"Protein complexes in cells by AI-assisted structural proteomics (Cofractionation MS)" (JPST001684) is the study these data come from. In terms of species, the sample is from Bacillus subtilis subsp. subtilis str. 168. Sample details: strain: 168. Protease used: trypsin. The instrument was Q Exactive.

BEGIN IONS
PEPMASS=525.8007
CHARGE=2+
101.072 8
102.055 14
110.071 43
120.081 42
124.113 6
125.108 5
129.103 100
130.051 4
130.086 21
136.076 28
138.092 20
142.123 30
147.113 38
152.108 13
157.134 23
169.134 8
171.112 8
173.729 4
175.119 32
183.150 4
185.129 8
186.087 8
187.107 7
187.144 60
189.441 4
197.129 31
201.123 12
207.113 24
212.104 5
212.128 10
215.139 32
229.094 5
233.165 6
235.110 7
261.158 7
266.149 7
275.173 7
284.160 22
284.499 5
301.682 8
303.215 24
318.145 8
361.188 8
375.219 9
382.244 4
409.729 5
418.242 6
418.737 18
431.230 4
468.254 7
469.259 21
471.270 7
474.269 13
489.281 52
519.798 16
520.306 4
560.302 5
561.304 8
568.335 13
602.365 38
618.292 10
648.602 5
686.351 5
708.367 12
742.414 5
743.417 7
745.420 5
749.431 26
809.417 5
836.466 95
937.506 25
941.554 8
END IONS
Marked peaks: y1 = 147.113; y2 = 303.215; y3 = 418.242; y4 = 489.281; y5 = 602.365; y5++ = 301.682; y6 = 749.431; y6++ = 375.219; y7 = 836.466; y7++ = 418.737; y8 = 937.506; y8++ = 469.259; b2 = 215.139; y1-H2O = 129.103; y1-NH3 = 130.086; y4-H2O = 471.270; y7-H2O++ = 409.729; b2-H2O = 197.129; b3-H2O = 284.160; b4-H2O = 431.230; a2 = 187.144; LA-CO internal = 157.134; LA internal = 185.129; SF-CO internal = 207.113; FL-CO internal = 233.165; SF internal = 235.110; FL internal = 261.158; imm. F = 120.081
Call: LTSFLADRK (confident)
PTMs: none; Molecular formula: C47H79N13O14; Precursor mass error: -0.1 ppm; Share of listed intensity explained: 63%; Cleavages seen: 8 of 8; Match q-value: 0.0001